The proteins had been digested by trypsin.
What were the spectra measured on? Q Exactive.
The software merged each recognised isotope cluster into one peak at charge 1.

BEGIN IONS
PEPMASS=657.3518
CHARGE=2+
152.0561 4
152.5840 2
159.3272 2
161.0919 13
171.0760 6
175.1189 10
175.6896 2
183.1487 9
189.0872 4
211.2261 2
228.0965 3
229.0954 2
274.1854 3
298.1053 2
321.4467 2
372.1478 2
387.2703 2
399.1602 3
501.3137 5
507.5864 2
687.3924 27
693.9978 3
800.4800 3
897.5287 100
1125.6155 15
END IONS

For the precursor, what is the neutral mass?
1312.689 Da, which is the difference m/z − 1.00728 multiplied by 2.

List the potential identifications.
{"TSGGNPIWNLVR": "confident, 99%"}

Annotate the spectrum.
- 161.0919: a2+
- 171.0760: b2-H2O+
- 175.1189: y1+
- 189.0872: b2+
- 228.0965: b3-H2O+
- 274.1854: y2+
- 387.2703: y3+
- 399.1602: b5-H2O+
- 501.3137: y4+
- 687.3924: y5+
- 800.4800: y6+
- 897.5287: y7+
- 1125.6155: y10+

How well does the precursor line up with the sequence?
Theory gives m/z 657.3517; the error is then +0.2 ppm.

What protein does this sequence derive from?
Mediator of RNA polymerase II transcription subunit 14 (rgr-1, Q03570), residues 1349 to 1360.

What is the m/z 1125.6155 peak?
The annotation at m/z 1125.6155 is y10+, which stands for the last 10 residues (GGNPIWNLVR), charge 1+.